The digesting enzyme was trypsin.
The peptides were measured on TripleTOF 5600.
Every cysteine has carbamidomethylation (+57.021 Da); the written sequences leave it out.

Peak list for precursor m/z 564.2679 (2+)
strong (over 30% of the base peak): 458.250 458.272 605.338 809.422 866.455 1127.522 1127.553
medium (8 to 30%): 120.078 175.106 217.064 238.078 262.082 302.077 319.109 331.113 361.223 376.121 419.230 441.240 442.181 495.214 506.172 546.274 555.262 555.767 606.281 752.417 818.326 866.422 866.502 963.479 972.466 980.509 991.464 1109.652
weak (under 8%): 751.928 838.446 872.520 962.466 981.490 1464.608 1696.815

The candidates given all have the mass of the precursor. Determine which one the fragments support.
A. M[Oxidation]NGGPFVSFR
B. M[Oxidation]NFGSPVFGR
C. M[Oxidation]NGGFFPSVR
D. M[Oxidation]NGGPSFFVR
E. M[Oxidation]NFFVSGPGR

M[Oxidation]NGGFFPSVR (C). b and y ions with a match: 7 for A, 3 for B, 10 for C, 7 for D and 3 for E.

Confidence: confident, 99%
Peak assignments:
mz,ion
262.082,b2+
302.077,b3-NH3+
319.109,b3+
361.223,y3+
376.121,b4+
441.240,y4-NH3+
458.272,y4+
506.172,b5-NH3+
555.262,p-H2O++
555.767,p-H2O++ isotope
605.338,y5+
752.417,y6+
809.422,y7+
866.455,y8+
962.466,y9-H2O+
963.479,y9-NH3+
980.509,y9+